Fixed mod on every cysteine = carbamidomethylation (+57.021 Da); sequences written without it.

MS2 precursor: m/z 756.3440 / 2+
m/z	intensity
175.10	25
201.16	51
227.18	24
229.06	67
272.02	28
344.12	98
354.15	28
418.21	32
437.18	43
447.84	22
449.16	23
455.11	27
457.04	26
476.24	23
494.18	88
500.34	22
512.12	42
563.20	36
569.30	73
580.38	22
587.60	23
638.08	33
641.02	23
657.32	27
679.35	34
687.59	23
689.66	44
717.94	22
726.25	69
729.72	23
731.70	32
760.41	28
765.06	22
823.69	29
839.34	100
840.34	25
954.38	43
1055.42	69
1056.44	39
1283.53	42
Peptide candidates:
* VEDLTDLYNNCR 99%
Mods: only the fixed ones
Precursor error: +0.8 ppm
Matched intensity: 46%
Bond coverage: 9 of 11
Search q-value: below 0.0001
Source protein: Glycosyl transferase, family 2 (Tery_0115, Q11A62)
Protein positions: 781-792
Taxon: Trichodesmium erythraeum
Neutral mass: 1510.673 Da
Order taken from the database: V1-E2, N10-C11
Marked peaks:
175.10	25	y1
201.16	51	a2
227.18	24	unknown
229.06	67	b2
272.02	28	unknown
344.12	98	b3
354.15	28	unknown
418.21	32	unknown
437.18	43	unknown
447.84	22	unknown
449.16	23	y3
455.11	27	unknown
457.04	26	b4
476.24	23	unknown
494.18	88	unknown
500.34	22	unknown
512.12	42	unknown
563.20	36	y4
569.30	73	unknown
580.38	22	unknown
587.60	23	unknown
638.08	33	unknown
641.02	23	unknown
657.32	27	unknown
679.35	34	unknown
687.59	23	unknown
689.66	44	unknown
717.94	22	unknown
726.25	69	y5
729.72	23	unknown
731.70	32	unknown
760.41	28	unknown
765.06	22	unknown
823.69	29	unknown
839.34	100	y6
840.34	25	y6+i
954.38	43	y7
1055.42	69	y8
1056.44	39	y8+i
1283.53	42	y10

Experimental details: Biological source: Trichodesmium erythraeum IMS101. The protein sample was treated with trypsin for digestion. Source instrument: Orbitrap Fusion. Expect fragment mass errors of up to 0.5 m/z.